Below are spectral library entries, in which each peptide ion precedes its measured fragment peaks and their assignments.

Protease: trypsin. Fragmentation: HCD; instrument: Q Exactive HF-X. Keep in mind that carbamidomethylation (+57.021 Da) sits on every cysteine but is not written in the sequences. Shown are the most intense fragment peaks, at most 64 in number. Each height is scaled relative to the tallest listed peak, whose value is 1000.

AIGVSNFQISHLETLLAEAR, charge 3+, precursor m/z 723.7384
• 120.082 / 55 "imm. F"
• 129.104 / 204 "int GV-CO"
• 157.100 / 40 "int GV"
• 157.136 / 1000 "a2"
• 169.136 / 35
• 175.122 / 67 "y1"
• 185.131 / 362 "b2"
• 202.085 / 39 "int SN"
• 211.147 / 32
• 242.153 / 340 "b3"
• 246.160 / 159 "y2"
• 258.148 / 43
• 275.175 / 69
• 276.140 / 46 "int FQ"
• 300.915 / 31
• 300.959 / 31
• 302.155 / 37
• 313.228 / 167 "a4"
• 341.224 / 60 "b4"
• 360.194 / 32
• 364.264 / 41
• 373.192 / 117
• 375.204 / 42 "y3"
• 390.168 / 36
• 441.203 / 37
• 446.235 / 86
• 477.214 / 46 "int SNFQ"
• 519.300 / 446
• 533.314 / 62
• 559.331 / 85 "y5"
• 576.829 / 46 "y10 2+"
• 577.275 / 40
• 620.347 / 55 "y11 2+"
• 666.869 / 65
• 670.458 / 45
• 672.422 / 38
• 676.890 / 53 "y12 2+"
• 680.383 / 97
• 731.410 / 35
• 731.912 / 36 "y13-H2O 2+"
• 732.413 / 71 "y13-NH3 2+"
• 740.919 / 70 "y13 2+"
• 773.465 / 77 "y7"
• 814.456 / 114 "y14 2+"
• 817.370 / 30
• 844.497 / 57
• 871.472 / 117 "y15 2+"
• 902.508 / 126 "y8"
• 906.490 / 59 "y16-NH3 2+"
• 914.994 / 559 "y16 2+"
• 943.566 / 45
• 948.406 / 41
• 964.533 / 64 "y17 2+"
• 984.037 / 35 "y18-H2O 2+"
• 984.523 / 67 "y18-NH3 2+"
• 993.041 / 668 "y18 2+"
• 994.528 / 36
• 1015.596 / 108 "y9"
• 1072.622 / 34
• 1152.652 / 89 "y10"
• 1235.691 / 36
• 1239.685 / 216 "y11"
• 1352.766 / 80 "y12"
• 1480.826 / 33 "y13"
Certainty: near certain

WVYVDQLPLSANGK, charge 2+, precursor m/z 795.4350
• 101.073 / 36 "imm. Q"
• 104.055 / 32
• 120.083 / 59
• 129.104 / 56 "y1-H2O"
• 130.067 / 92
• 133.088 / 38
• 136.078 / 205 "imm. Y"
• 147.115 / 47 "y1"
• 159.094 / 209 "imm. W"
• 170.062 / 40
• 175.122 / 45
• 186.091 / 38 "int AN"
• 186.130 / 85
• 187.089 / 43
• 201.126 / 32 "int LS"
• 203.105 / 108
• 204.138 / 60 "y2"
• 213.142 / 73
• 231.101 / 138
• 235.147 / 188 "int VY-CO"
• 241.137 / 252
• 244.096 / 59 "int DQ"
• 258.164 / 1000 "a2"
• 263.142 / 119 "int VY"
• 269.132 / 87
• 286.159 / 689 "b2"
• 300.929 / 46
• 301.155 / 36 "y3-NH3"
• 302.139 / 64
• 318.182 / 95 "y3"
• 343.165 / 38 "int VDQ"
• 357.182 / 51 "int DQL"
• 378.170 / 61 "int YVD"
• 389.219 / 78 "y4"
• 404.202 / 74
• 432.195 / 33
• 449.224 / 269 "b3"
• 450.284 / 41
• 476.254 / 177 "y5"
• 483.265 / 40 "int PLSAN"
• 506.229 / 55 "int YVDQ"
• 619.316 / 70
• 630.324 / 35
• 646.295 / 37
• 656.420 / 63
• 668.384 / 42 "y7-H2O"
• 669.367 / 92 "y7-NH3"
• 686.393 / 921 "y7"
• 707.423 / 32
• 799.479 / 172 "y8"
• 899.489 / 32
• 910.515 / 88 "y9-NH3"
• 927.539 / 97 "y9"
• 964.013 / 52
• 970.531 / 31
• 1013.542 / 36
• 1025.537 / 36 "y10-NH3"
• 1042.568 / 371 "y10"
• 1052.513 / 35
• 1077.086 / 33
• 1141.638 / 213 "y11"
• 1233.663 / 93
• 1304.705 / 345 "y12"
• 1403.772 / 35 "y13"
Certainty: near certain